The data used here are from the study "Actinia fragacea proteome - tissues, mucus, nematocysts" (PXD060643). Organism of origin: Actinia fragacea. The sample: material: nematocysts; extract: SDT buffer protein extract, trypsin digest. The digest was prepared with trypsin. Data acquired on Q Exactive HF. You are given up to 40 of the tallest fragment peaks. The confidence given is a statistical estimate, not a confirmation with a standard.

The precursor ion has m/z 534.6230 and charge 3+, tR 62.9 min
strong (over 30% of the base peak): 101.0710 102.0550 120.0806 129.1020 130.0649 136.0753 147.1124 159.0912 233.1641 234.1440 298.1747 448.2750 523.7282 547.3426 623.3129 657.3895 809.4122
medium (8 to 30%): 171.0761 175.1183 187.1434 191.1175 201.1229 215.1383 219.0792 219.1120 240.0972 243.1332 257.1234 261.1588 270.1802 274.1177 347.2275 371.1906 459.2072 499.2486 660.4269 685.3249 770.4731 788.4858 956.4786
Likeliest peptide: LEQQWEQLVTISK, probability 99%
Mods: none
Theoretical neutral mass: 1600.8461 Da
Mass error: +0.7 ppm
Backbone bonds with an ion: 11 of 12
From protein: Spectrin alpha chain, non-erythrocytic 1-like (LOC116308157, A0A6P8J9G7)
Order not fixed by the main ion series: L1-E2
Explained peaks: 101.0710 -> immonium Q, 102.0550 -> immonium E, 129.1020 -> y1-H2O+, 147.1124 -> y1+, 159.0912 -> immonium W, 215.1383 -> a2+, 234.1440 -> y2+, 243.1332 -> b2+, 347.2275 -> y3+, 371.1906 -> b3+, 448.2750 -> y4+, 499.2486 -> b4+, 547.3426 -> y5+, 660.4269 -> y6+, 685.3249 -> b5+, 770.4731 -> y7-H2O+, 788.4858 -> y7+